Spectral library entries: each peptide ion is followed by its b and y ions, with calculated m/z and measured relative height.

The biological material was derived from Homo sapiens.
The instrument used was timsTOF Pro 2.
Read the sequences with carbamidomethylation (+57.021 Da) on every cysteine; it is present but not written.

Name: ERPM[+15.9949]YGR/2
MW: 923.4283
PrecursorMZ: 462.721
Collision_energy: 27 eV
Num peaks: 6
395.2037 94 y3
530.2391 100 b4
542.2391 93 y4
639.2919 74 y5
693.3025 58 b5
750.3239 79 b6

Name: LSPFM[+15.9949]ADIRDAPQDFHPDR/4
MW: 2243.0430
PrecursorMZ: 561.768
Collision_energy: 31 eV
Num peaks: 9
336.1666 82 y5^2
387.1987 100 y3
506.2358 53 y8^2
524.2576 98 y4
541.7543 60 y9^2
671.3260 95 y5
733.8604 98 y12^2
786.3529 64 y6
1082.5013 74 y9

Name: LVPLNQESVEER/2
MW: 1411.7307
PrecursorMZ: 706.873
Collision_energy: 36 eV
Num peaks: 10
304.1616 30 y2
433.2041 100 y3
619.3046 53 y5
665.3981 59 b6
748.3472 75 y6
794.4407 48 b7
876.4058 6 y7
990.4487 32 y8
1103.5327 67 y9
1200.5854 32 y10

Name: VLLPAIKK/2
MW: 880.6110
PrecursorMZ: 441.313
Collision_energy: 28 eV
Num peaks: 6
275.2078 32 y2
388.2918 37 y3
459.3289 57 y4
556.3817 100 y5
669.4658 81 y6
782.5499 80 y7

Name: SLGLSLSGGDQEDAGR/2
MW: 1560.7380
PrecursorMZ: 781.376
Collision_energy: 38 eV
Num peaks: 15
258.1448 64 b3
371.2289 47 b4
458.2609 65 b5
547.2471 41 y5
658.3770 28 b7
675.3057 40 y6
790.3326 43 y7
847.3541 55 y8
904.3755 100 y9
991.4075 44 y10
1104.4916 26 y11
1191.5237 47 y12
1259.5750 15 b13
1304.6077 21 y13
1361.6292 22 y14

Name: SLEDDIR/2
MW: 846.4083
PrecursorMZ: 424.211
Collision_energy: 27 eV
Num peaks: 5
288.2030 53 y2
403.2299 59 y3
518.2569 40 y4
647.2995 100 y5
760.3835 48 y6

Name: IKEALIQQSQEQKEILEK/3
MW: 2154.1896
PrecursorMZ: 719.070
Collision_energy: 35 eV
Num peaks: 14
371.2289 86 b3
442.2660 77 b4
555.3501 70 b5
668.4341 100 b6
796.4927 31 b7
800.9307 27 y13^2
857.4727 79 y14^2
887.5197 26 y7
892.9913 79 y15^2
924.5513 70 b8
957.5126 67 y16^2
1139.6418 53 b10
1231.6528 38 y10
1268.6844 34 b11

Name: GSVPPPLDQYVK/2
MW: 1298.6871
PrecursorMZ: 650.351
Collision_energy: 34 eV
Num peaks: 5
537.3031 63 y4
765.4141 76 y6
862.4669 100 y7
959.5197 12 y8
1056.5724 68 y9